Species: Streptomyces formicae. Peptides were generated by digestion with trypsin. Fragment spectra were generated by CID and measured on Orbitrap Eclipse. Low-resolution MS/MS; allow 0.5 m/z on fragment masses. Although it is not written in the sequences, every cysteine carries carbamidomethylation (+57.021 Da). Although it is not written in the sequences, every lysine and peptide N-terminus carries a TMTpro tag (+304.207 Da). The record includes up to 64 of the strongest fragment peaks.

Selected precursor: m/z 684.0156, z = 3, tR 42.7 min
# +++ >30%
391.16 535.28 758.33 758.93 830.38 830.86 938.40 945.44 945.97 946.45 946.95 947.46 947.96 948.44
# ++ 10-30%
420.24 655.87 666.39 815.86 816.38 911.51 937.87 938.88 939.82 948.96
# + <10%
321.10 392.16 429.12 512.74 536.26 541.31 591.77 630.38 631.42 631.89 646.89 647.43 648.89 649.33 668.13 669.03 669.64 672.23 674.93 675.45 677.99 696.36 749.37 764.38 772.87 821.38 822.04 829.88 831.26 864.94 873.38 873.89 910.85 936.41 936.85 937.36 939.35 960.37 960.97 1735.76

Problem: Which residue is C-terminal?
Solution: Arginine, symbol R.

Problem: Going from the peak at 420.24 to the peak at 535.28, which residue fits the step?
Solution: They sit 115.04 apart, and that matches aspartate (D) (residue mass 115.03).

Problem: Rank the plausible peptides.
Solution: DDGKGTQSFDSER [almost certain]

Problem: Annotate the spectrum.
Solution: 830.38: b10²⁺ | 758.33: y11²⁺ | 535.28: b2 | 391.16: y3 | 938.40: b12²⁺ | 815.86: y12²⁺ | 420.24: b1 | 655.87: b7²⁺ | 873.89: b11²⁺ | 864.94: b11-H2O²⁺ | 541.31: b5²⁺ | 512.74: b4²⁺ | 536.26: b2 M+1 | 591.77: b6²⁺ | 821.38: b10-H2O²⁺ | 772.87: b9²⁺ | 749.37: y11-H2O²⁺ | 646.89: b7-H2O²⁺

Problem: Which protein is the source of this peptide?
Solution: Vitamin B12-dependent ribonucleotide reductase (KY5_5933, A0A291QGW1), residues 390 to 402.

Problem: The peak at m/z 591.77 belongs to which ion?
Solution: m/z 591.77 is due to b6²⁺, that is, the first 6 residues (DDGKGT), charge 2+.

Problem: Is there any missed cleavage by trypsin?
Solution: Uncut after K4; total 1.

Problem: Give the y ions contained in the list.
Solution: y3, y11 and y12.